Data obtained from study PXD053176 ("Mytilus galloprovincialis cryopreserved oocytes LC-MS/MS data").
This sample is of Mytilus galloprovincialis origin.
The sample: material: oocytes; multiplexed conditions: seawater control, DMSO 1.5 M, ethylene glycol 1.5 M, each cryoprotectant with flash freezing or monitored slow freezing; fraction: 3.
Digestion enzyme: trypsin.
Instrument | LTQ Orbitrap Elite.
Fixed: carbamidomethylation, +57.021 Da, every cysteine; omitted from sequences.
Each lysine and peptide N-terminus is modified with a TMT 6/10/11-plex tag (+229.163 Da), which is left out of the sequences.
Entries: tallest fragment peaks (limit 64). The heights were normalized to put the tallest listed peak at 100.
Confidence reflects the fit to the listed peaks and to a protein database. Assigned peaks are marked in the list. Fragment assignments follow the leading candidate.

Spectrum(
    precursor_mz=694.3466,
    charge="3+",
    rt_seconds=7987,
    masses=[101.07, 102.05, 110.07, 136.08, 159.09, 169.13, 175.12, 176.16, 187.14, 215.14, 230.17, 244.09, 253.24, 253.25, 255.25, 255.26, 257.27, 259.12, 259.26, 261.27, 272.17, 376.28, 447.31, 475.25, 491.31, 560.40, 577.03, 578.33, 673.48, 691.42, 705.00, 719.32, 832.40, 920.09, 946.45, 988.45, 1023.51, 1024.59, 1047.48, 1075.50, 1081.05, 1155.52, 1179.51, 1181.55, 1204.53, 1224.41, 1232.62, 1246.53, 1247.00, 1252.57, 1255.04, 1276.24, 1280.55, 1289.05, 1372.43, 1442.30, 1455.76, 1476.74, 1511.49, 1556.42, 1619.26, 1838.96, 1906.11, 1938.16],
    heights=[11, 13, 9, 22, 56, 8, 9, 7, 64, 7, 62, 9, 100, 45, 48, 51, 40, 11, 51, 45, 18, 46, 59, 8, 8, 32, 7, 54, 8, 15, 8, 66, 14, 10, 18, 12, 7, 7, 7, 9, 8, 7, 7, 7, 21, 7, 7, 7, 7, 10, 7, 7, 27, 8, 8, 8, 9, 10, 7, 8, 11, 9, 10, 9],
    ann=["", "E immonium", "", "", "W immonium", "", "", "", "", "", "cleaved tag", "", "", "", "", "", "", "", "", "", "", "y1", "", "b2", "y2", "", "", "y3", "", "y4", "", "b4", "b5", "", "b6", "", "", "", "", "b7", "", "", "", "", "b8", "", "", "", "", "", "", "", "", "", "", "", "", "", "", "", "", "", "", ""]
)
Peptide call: MNEDINEEWISDK
Match confidence: almost certain, 99%
PTMs: only the fixed ones
Bonds covered: 10 of 12
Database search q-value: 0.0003
Protein's organism: Mytilus galloprovincialis
Residues the ladder does not order: M1-N2, E3-D4